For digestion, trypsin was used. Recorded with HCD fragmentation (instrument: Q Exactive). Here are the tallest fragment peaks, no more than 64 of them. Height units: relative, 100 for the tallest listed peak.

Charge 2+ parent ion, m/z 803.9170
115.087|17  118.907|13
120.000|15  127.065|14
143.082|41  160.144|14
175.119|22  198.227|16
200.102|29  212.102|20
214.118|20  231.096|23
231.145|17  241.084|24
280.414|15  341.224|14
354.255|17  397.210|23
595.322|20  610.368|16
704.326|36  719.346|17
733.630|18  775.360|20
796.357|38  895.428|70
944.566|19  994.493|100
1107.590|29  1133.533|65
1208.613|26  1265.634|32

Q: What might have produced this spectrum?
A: AAAQGTIVVDNSSAFR
Posterior probability: 0.99

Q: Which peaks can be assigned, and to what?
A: 175.12 (y1) | 796.36 (y7) | 895.43 (y8) | 994.49 (y9) | 1107.59 (y10) | 1208.61 (y11) | 1265.63 (y12) | 143.08 (b2) | 214.12 (b3) | 595.32 (b7-H2O) | 115.09 (a2) | 200.10 (int. AQ)